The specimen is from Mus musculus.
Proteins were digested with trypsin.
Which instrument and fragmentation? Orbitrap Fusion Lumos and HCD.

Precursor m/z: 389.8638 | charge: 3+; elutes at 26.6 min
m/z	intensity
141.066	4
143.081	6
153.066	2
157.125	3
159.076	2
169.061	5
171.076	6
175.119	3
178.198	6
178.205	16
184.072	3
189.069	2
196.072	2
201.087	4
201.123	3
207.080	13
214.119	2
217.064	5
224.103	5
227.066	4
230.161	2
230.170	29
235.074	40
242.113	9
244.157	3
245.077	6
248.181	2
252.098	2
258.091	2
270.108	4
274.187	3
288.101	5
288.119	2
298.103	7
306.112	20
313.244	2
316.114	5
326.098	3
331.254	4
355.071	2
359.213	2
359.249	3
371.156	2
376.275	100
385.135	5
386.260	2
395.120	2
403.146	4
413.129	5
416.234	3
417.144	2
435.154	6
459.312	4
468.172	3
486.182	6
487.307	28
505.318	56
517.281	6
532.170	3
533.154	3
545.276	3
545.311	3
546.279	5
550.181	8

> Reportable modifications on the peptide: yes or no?
Yes, report oxidation on M1 and a TMT 6/10/11-plex tag on K8.

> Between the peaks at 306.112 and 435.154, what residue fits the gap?
The difference is 129.042, which corresponds to glutamate (E), residue mass 129.043.

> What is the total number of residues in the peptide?
Its length is 8 residues.

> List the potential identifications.
M(ox)SAEDIEK(tmt)
Confidence: high, 99%

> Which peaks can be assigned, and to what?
{"y1": 376.28, "y2": 505.32, "b2": 235.07, "whole tag": 230.17, "y2-H2O": 487.31, "b3": 306.11, "a2": 207.08, "b3-CH4SO": 242.11, "b5": 550.18, "internal-AED-H2O": 298.10, "b4": 435.15, "b2-CH4SO": 171.08, "b5-CH4SO": 486.18, "internal-ED": 245.08, "internal-AED": 316.11, "b2-H2O": 217.06, "b3-H2O": 288.10, "internal-ED-H2O": 227.07, "internal-SA-H2O": 141.07, "internal-SAE-H2O": 270.11, "internal-SAED": 403.15, "internal-AE": 201.09, "b5-H2O": 532.17, "y2-H2O++": 244.16, "y1-NH3": 359.25, "b4-H2O": 417.14, "internal-SAE": 288.12, "internal-SA": 159.08, "b4-CH4SO": 371.16}

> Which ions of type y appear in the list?
y1 and y2.

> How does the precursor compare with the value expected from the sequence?
The mass error is +0.3 ppm, as the calculated m/z is 389.8637.